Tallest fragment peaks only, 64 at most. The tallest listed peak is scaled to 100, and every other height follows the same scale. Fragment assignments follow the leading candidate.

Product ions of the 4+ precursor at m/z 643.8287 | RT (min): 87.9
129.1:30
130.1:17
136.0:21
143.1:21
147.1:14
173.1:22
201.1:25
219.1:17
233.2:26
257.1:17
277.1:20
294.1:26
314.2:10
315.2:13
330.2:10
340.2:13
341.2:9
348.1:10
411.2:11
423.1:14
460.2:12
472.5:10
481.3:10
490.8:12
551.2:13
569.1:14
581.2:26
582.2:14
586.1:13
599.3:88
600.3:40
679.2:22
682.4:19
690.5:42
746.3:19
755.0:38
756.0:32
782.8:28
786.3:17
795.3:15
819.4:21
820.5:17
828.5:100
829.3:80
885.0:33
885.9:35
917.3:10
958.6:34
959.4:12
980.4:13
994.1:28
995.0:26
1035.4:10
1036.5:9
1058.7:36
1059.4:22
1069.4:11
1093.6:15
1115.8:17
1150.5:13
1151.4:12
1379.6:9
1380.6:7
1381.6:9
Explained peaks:
147.1	y1
294.1	y2
423.1	y3
551.2	y4
679.2	y5
340.2	y5 2+
1035.4	y8
1150.5	y9
1379.6	y11
690.5	y11 2+
755.0	y12 2+
828.5	y13 2+
885.0	y14 2+
958.6	y15 2+
994.1	y16 2+
1058.7	y17 2+
143.1	b2
257.1	b3
586.1	b6
917.3	b9
277.1	y2-NH3
819.4	y13-H2O 2+
786.3	b8-H2O
129.1	y1-H2O or b3 2+
1380.6	y11 isotope
Assignment: AANSLEAFIFETQDKLDQKEFK
Probability: 0.99
PTMs: none | Elemental formula: C116H178N28O38 | Theoretical neutral mass: 2571.2857 Da | Mass error: +0.0 ppm | Backbone bonds with an ion: 16 of 21 | From protein: Hypoxia up-regulated protein 1 (hyou1.L, A0A1L8FLI2) | Location: 728-749 | Protein's organism: Xenopus laevis | Observed mass: 2571.286 Da

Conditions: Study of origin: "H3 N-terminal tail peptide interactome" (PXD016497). In terms of species, the sample is from Xenopus laevis. Recorded for this sample: material: egg extract; extract: biotinylated H3.3 N-terminal tail peptide pull-down, streptavidin beads. Digestion of the proteins employed trypsin. The fragmentation method was HCD, and the measurements were made on Orbitrap Fusion. Fragment masses are of low resolution, good to about 0.5 m/z.